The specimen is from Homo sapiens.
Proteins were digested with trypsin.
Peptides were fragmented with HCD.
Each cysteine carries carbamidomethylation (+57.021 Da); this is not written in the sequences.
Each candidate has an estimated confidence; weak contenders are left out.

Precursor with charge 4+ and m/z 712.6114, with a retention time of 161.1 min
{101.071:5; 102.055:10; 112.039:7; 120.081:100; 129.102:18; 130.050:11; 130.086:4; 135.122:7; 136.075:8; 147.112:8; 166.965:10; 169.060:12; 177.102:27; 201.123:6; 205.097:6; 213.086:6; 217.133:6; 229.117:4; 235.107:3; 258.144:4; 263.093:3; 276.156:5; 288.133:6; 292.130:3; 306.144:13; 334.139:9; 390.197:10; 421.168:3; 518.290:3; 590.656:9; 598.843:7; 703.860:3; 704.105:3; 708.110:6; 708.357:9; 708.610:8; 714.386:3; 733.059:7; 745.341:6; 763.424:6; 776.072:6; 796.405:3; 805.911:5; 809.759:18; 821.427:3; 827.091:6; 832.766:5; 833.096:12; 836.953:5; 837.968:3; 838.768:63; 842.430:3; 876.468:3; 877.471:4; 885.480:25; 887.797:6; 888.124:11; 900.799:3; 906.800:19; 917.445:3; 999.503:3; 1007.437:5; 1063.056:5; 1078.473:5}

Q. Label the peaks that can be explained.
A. 147.112 = y1 +K, 276.156 = y2 +E, 390.197 = y3 +N, 518.290 = y4 +K, 598.843 = y9²⁺, 763.424 = y12²⁺ +SLE, 836.953 = y13²⁺ +F, 885.480 = y14²⁺ +P, 590.656 = y14³⁺, 733.059 = y18³⁺, 776.072 = y19³⁺ +E, 809.759 = y20³⁺ +T, 838.768 = y21³⁺ +S, 887.797 = y22³⁺ +F, 906.800 = y23³⁺ +G, 130.050 = b1 +(ac)-S, 334.139 = b3 +GF, 421.168 = b4 +S, 1007.437 = b9, 1078.473 = b10 +A, 129.102 = y1-H2O, 130.086 = y1-NH3, 258.144 = y2-H2O, 876.468 = y14-H2O²⁺, 169.060 = b2-H2O, 102.055 = a1, 306.144 = a3, 708.110 = parent-H2O⁴⁺, 708.357 = parent-NH3⁴⁺, 177.102 = internal-GF-CO, 201.123 = internal-SL, 205.097 = internal-GF, 235.107 = internal-FS, 292.130 = internal-GFS, 120.081 = imm F, 136.075 = imm Y, 708.610 = parent-NH3⁴⁺ M+1, 888.124 = y22³⁺ M+1

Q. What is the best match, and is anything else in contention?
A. (ac)-SGFSTEERAAPFSLEYRVFLKNEK (0.99)